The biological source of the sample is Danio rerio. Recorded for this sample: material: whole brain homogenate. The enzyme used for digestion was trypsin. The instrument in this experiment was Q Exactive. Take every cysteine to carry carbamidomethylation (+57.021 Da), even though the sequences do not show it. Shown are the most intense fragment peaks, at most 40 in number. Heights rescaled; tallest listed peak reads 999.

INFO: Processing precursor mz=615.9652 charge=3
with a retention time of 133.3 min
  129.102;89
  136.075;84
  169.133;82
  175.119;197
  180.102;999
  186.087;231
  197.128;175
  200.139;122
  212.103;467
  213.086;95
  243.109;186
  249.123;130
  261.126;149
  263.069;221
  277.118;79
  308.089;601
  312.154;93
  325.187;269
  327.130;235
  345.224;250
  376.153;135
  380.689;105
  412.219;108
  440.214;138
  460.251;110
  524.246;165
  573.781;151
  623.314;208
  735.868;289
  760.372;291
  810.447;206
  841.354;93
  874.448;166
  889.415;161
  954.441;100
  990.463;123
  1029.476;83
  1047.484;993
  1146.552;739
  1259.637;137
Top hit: IM(+15.99)DPNIVGTEHYDVAR, probability 99%
Formula: C79H124N22O27S
Explained intensity: 65%
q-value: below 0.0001
Taxon: Danio rerio
Order not fixed by the main ion series: I1-M2, P4-N5, V14-A15
Annotation: 136.075 immonium Y, 175.119 y1, 197.128 b2-CH4SO, 212.103 int. PN, 213.086 int. DP, 261.126 b2, 263.069 int. M(+15.99)D, 312.154 b3-CH4SO, 325.187 int. PNI, 327.130 int. DPN, 345.224 y3, 376.153 b3, 380.689 y6++, 440.214 int. DPNI, 460.251 y4, 524.246 y9++, 573.781 y10++, 623.314 y5, 735.868 y13++, 760.372 y6, 889.415 y7, 990.463 y8, 1029.476 y9-H2O, 1047.484 y9, 1146.552 y10, 1259.637 y11